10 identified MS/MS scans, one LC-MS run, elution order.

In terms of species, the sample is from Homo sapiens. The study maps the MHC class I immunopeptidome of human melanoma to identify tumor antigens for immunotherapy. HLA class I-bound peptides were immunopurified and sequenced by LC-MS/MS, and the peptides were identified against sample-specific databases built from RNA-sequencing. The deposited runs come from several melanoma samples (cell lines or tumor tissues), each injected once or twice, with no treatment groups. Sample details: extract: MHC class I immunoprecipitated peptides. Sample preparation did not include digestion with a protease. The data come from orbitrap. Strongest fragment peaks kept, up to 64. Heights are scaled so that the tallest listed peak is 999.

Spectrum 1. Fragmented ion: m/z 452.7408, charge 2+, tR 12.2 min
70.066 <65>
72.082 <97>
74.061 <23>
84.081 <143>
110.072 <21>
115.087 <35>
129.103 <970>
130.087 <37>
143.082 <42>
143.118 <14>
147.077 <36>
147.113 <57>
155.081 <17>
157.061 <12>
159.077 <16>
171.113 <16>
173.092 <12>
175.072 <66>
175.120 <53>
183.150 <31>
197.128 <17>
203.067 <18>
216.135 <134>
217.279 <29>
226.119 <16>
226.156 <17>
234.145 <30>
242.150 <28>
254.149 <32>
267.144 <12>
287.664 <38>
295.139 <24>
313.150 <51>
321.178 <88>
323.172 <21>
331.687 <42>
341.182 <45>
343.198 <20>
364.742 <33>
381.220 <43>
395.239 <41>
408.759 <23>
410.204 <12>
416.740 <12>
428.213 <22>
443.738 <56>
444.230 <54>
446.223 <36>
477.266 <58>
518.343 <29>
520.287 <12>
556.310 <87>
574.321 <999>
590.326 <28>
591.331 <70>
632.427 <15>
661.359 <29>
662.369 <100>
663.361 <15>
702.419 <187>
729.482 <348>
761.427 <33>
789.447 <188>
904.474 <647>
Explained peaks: [(147.113, "y1"), (234.145, "y2"), (321.178, "y3"), (477.266, "y5"), (574.321, "y6"), (287.664, "y6++"), (702.419, "y7"), (789.447, "y8"), (203.067, "b2"), (428.213, "b4"), (129.103, "y1-H2O"), (130.087, "y1-NH3"), (216.135, "y2-H2O"), (556.310, "y6-H2O"), (343.198, "y7-NH3++"), (313.150, "b3-H2O"), (410.204, "b4-H2O"), (175.072, "a2"), (443.738, "precursor-H2O++"), (444.230, "precursor-NH3++"), (904.474, "precursor"), (155.081, "int. PG"), (226.156, "int. KP"), (254.149, "int. PGV"), (341.182, "int. PGVS"), (70.066, "P immonium"), (72.082, "V immonium"), (84.081, "K-NH3 immonium")]
Top hit: DSKPGVSSK
Chance of being right: 0.99
Taxon: Homo sapiens

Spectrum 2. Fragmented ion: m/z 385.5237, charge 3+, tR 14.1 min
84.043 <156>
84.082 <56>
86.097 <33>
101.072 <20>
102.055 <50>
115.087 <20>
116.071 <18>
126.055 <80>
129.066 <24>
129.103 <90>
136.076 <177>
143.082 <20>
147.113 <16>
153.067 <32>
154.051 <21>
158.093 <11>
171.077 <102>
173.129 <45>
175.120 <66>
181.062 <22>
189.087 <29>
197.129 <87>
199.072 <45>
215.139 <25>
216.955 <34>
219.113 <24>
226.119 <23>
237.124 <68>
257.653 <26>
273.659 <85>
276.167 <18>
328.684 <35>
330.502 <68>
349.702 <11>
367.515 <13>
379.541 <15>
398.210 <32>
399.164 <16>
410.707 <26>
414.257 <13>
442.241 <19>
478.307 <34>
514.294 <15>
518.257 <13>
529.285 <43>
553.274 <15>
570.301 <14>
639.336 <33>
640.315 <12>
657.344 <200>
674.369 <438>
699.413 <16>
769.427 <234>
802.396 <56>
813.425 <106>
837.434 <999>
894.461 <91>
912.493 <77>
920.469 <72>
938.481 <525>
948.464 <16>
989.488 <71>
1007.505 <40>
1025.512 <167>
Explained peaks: [(175.120, "y1"), (276.167, "y2"), (273.659, "y4++"), (674.369, "y5"), (837.434, "y6"), (938.481, "y7"), (1025.512, "y8"), (158.093, "y1-NH3"), (414.257, "y3-H2O"), (529.285, "y4-NH3"), (657.344, "y5-NH3"), (328.684, "y5-H2O++"), (410.707, "y6-NH3++"), (920.469, "y7-H2O"), (1007.505, "y8-H2O"), (199.072, "b2-H2O"), (102.055, "a1"), (189.087, "a2"), (84.043, "E-H2O immonium"), (101.072, "Q immonium"), (136.076, "Y immonium")]
Top hit: ESTYQNRTR
Chance of being right: 0.99
Taxon: Homo sapiens

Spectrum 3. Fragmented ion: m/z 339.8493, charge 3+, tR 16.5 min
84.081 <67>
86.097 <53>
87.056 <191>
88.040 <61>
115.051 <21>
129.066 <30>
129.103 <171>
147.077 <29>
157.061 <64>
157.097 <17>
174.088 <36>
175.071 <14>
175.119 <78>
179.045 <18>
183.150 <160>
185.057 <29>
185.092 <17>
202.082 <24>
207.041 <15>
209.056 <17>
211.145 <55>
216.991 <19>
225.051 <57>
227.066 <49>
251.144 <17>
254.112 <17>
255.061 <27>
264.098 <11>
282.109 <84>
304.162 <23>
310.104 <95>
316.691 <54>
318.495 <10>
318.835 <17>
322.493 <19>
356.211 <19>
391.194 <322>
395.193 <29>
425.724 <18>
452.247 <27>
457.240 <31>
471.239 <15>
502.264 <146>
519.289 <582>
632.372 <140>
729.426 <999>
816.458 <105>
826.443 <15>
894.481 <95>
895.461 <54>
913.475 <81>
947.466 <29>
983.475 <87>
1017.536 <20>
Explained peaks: [(175.119, "y1"), (304.162, "y2"), (391.194, "y3"), (519.289, "y4"), (632.372, "y5"), (316.691, "y5++"), (729.426, "y6"), (816.458, "y7"), (452.247, "y8++"), (202.082, "b2"), (502.264, "y4-NH3"), (251.144, "y4-H2O++"), (356.211, "y6-H2O++"), (185.057, "b2-NH3"), (87.056, "a1"), (174.088, "a2"), (1017.536, "precursor"), (147.077, "int. SS-CO"), (157.061, "int. SS-H2O"), (157.097, "int. SP-CO"), (175.071, "int. SS"), (183.150, "int. PI-CO"), (185.092, "int. SP"), (211.145, "int. PI"), (84.081, "K-NH3 immonium"), (86.097, "L/I immonium")]
Top hit: NSSPIKSER
Chance of being right: 0.99
Taxon: Homo sapiens

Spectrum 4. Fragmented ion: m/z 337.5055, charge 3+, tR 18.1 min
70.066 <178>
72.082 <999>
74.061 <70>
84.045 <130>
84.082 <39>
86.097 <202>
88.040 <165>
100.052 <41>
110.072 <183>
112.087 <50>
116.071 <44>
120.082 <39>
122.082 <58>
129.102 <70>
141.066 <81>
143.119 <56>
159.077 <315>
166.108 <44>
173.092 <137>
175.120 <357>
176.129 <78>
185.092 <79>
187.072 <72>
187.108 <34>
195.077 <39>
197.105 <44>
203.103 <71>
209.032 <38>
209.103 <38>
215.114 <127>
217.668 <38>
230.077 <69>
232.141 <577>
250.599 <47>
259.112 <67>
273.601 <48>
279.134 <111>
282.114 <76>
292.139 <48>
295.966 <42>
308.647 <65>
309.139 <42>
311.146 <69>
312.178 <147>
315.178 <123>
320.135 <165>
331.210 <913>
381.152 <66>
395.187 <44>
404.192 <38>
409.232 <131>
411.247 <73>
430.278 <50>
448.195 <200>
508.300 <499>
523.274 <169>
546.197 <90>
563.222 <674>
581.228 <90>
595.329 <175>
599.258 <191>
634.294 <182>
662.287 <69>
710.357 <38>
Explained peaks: [(175.120, "y1"), (232.141, "y2"), (331.210, "y3"), (166.108, "y3++"), (430.278, "y4"), (581.228, "b5"), (215.114, "y2-NH3"), (320.135, "b3-H2O"), (448.195, "b4-H2O"), (563.222, "b5-H2O"), (282.114, "b5-H2O++"), (662.287, "b6-H2O"), (173.092, "a2"), (209.103, "int. AH"), (381.152, "int. HQD"), (72.082, "V immonium"), (84.045, "E-H2O immonium"), (88.040, "D immonium"), (110.072, "H immonium"), (112.087, "R-NH3 immonium")]
Top hit: EAHQDVVGR
Chance of being right: 0.95
Taxon: Homo sapiens
Likely interfering peptide: DANDSPVHR/3 at m/z 337.49, with b2 187.072, y2 312.178, y3 411.247, y4 508.300, y5 595.329, y6 710.357

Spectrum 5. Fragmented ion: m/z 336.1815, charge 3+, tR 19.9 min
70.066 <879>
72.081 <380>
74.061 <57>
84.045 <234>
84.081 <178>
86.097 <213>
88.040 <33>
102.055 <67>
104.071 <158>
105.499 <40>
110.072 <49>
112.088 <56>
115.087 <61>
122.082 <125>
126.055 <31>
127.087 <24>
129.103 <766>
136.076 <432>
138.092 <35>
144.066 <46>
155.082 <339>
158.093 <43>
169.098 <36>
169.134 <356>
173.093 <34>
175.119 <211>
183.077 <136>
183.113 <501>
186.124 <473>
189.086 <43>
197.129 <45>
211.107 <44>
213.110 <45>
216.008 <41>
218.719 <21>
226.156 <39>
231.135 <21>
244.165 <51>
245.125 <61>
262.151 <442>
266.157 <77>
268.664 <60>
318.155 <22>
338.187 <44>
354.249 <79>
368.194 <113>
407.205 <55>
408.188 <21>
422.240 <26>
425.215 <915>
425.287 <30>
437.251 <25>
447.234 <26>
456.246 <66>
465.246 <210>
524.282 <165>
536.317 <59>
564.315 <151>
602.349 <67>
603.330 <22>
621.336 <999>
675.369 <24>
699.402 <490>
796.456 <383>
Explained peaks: [(175.119, "y1"), (262.151, "y2"), (425.215, "y3"), (213.110, "y3++"), (524.282, "y4"), (621.336, "y5"), (158.093, "y1-NH3"), (245.125, "y2-NH3"), (407.205, "y3-H2O"), (408.188, "y3-NH3"), (603.330, "y5-H2O"), (183.077, "b2-H2O"), (368.194, "b4-H2O"), (465.246, "b5-H2O"), (564.315, "b6-H2O"), (102.055, "a1"), (173.093, "a2"), (169.134, "int. PV-CO"), (186.124, "int. GK"), (197.129, "int. PV"), (226.156, "int. KP"), (70.066, "P immonium"), (72.081, "V immonium"), (84.045, "E-H2O immonium"), (84.081, "K-NH3 immonium"), (112.088, "R-NH3 immonium"), (136.076, "Y immonium")]
Top hit: EAGKPVYSR
Chance of being right: 0.99
Taxon: Homo sapiens

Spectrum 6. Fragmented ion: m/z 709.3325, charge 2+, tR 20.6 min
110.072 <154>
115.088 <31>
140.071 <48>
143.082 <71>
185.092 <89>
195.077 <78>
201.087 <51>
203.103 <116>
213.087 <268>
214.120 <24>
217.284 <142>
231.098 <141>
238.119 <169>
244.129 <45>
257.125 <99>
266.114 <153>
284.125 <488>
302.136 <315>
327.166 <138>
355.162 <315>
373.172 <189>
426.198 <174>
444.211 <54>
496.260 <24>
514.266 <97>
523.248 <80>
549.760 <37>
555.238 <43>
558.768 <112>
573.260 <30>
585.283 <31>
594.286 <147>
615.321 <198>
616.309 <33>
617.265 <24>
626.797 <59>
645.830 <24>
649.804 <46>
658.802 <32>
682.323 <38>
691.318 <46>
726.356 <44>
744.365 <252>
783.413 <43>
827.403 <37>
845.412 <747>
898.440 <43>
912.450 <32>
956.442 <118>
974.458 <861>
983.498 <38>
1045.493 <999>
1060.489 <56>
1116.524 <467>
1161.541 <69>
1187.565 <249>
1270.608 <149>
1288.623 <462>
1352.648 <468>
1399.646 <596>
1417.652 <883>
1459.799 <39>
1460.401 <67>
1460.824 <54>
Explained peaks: [(257.125, "y2"), (514.266, "y4"), (615.321, "y5"), (744.365, "y6"), (845.412, "y7"), (974.458, "y8"), (1045.493, "y9"), (523.248, "y9++"), (1116.524, "y10"), (558.768, "y10++"), (1187.565, "y11"), (594.286, "y11++"), (1288.623, "y12"), (231.098, "b2"), (302.136, "b3"), (373.172, "b4"), (444.211, "b5"), (573.260, "b6"), (1060.489, "b10"), (1161.541, "b11"), (649.804, "b12++"), (496.260, "y4-H2O"), (726.356, "y6-H2O"), (827.403, "y7-H2O"), (956.442, "y8-H2O"), (549.760, "y10-H2O++"), (585.283, "y11-H2O++"), (1270.608, "y12-H2O"), (213.087, "b2-H2O"), (284.125, "b3-H2O"), (355.162, "b4-H2O"), (426.198, "b5-H2O"), (555.238, "b6-H2O"), (203.103, "a2"), (1417.652, "precursor"), (115.088, "int. AA-CO"), (143.082, "int. AA"), (201.087, "int. AE"), (214.120, "int. AAA"), (244.129, "int. TAA"), (110.072, "H immonium")]
Top hit: ETAAAETETRTHT
Chance of being right: 0.99
Taxon: Homo sapiens

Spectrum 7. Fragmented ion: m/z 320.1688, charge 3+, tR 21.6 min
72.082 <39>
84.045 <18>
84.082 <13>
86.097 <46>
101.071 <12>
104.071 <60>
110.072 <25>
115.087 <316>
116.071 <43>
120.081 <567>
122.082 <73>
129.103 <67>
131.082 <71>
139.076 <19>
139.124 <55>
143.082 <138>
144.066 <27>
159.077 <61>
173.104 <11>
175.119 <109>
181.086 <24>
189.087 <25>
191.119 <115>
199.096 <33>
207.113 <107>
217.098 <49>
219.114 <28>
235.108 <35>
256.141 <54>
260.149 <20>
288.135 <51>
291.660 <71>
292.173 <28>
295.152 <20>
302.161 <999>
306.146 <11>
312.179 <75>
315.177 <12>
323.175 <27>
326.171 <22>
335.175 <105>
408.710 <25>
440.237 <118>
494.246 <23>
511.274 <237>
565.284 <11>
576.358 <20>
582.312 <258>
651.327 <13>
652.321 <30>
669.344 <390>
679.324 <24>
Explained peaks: [(175.119, "y1"), (312.179, "y2"), (440.237, "y3"), (511.274, "y4"), (256.141, "y4++"), (582.312, "y5"), (291.660, "y5++"), (669.344, "y6"), (335.175, "y6++"), (408.710, "y7++"), (143.082, "b2"), (295.152, "y2-NH3"), (494.246, "y4-NH3"), (565.284, "y5-NH3"), (651.327, "y6-H2O"), (652.321, "y6-NH3"), (326.171, "y6-H2O++"), (115.087, "a2"), (131.082, "int. SA-CO"), (159.077, "int. SA"), (191.119, "int. AF-CO"), (207.113, "int. FS-CO"), (217.098, "int. FS-H2O"), (219.114, "int. AF"), (235.108, "int. FS"), (288.135, "int. AFS-H2O"), (306.146, "int. AFS"), (84.045, "Q-NH3 immonium"), (101.071, "Q immonium"), (110.072, "H immonium"), (120.081, "F immonium")]
Top hit: AAFSAAQHR
Chance of being right: 0.90
Taxon: Homo sapiens

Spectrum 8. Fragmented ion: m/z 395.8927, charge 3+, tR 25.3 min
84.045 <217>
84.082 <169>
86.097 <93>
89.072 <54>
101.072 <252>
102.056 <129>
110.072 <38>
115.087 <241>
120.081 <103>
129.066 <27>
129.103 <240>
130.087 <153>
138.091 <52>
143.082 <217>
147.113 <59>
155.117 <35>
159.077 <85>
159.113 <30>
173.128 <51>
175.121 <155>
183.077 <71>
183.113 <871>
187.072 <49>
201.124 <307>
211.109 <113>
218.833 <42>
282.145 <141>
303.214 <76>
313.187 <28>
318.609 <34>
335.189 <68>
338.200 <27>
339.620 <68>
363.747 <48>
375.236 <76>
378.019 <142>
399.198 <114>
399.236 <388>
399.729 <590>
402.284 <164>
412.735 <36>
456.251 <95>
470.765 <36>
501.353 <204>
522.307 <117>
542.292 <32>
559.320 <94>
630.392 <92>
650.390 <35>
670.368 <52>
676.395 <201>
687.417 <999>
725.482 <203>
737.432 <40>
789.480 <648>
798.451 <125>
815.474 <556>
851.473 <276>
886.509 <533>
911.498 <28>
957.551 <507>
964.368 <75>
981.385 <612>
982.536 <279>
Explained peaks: [(147.113, "y1"), (303.214, "y2"), (402.284, "y3"), (501.353, "y4"), (630.392, "y5"), (687.417, "y6"), (815.474, "y7"), (886.509, "y8"), (957.551, "y9"), (129.103, "y1-H2O"), (130.087, "y1-NH3"), (798.451, "y7-NH3"), (399.236, "y7-H2O++"), (399.729, "y7-NH3++"), (470.765, "y9-NH3++"), (211.109, "b2-H2O"), (282.145, "b3-H2O"), (102.056, "a1"), (201.124, "a2"), (115.087, "int. AA-CO"), (143.082, "int. AA"), (159.077, "int. GE-CO"), (187.072, "int. GE"), (84.045, "E-H2O immonium"), (84.082, "K-NH3 immonium"), (101.072, "Q immonium")]
Top hit: EVAAQGEVVRK
Chance of being right: 0.99
Taxon: Homo sapiens

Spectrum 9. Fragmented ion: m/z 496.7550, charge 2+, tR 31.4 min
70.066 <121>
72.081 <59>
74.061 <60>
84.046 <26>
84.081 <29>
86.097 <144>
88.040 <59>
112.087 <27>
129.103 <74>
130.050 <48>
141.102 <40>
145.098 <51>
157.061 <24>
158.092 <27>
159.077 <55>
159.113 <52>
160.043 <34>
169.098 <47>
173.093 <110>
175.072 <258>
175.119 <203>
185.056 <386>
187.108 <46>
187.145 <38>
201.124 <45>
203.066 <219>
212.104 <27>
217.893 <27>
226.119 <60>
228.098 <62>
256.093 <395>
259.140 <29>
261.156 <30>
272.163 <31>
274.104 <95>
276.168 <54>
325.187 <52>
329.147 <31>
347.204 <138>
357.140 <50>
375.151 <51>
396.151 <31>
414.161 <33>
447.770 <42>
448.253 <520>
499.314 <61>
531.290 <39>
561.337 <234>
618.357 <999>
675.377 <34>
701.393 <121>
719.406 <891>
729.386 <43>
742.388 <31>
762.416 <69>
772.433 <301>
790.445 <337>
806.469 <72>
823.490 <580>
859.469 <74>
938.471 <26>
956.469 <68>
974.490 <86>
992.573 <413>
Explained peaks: [(175.119, "y1"), (276.168, "y2"), (347.204, "y3"), (448.253, "y4"), (561.337, "y5"), (618.357, "y6"), (719.406, "y7"), (790.445, "y8"), (203.066, "b2"), (274.104, "b3"), (375.151, "b4"), (158.092, "y1-NH3"), (259.140, "y2-NH3"), (701.393, "y7-H2O"), (772.433, "y8-H2O"), (859.469, "y9-H2O"), (185.056, "b2-H2O"), (256.093, "b3-H2O"), (357.140, "b4-H2O"), (414.161, "b5-H2O"), (88.040, "a1"), (175.072, "a2"), (145.098, "int. AT-CO"), (159.077, "int. SA"), (173.093, "int. AT"), (272.163, "int. TGL"), (74.061, "T immonium"), (86.097, "L/I immonium"), (112.087, "R-NH3 immonium")]
Top hit: DSATGLTATR
Chance of being right: 0.99
Taxon: Homo sapiens

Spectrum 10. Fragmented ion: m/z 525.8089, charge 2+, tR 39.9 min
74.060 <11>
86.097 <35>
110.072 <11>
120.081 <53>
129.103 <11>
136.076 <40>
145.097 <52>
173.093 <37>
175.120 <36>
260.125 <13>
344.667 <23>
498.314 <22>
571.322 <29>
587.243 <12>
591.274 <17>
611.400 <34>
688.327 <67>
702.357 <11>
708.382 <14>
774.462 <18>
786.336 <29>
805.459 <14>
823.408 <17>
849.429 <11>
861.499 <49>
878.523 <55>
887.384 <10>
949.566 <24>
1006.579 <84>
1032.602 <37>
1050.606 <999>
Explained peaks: [(175.120, "y1"), (878.523, "y7"), (949.566, "y8"), (173.093, "b2"), (260.125, "b3"), (805.459, "b7"), (498.314, "y4-NH3"), (611.400, "y5-NH3"), (774.462, "y6-NH3"), (861.499, "y7-NH3"), (74.060, "a1"), (145.097, "a2"), (1050.606, "precursor"), (86.097, "L/I immonium"), (136.076, "Y immonium")]
Top hit: TASYLIRAR
Chance of being right: 0.99
Taxon: Homo sapiens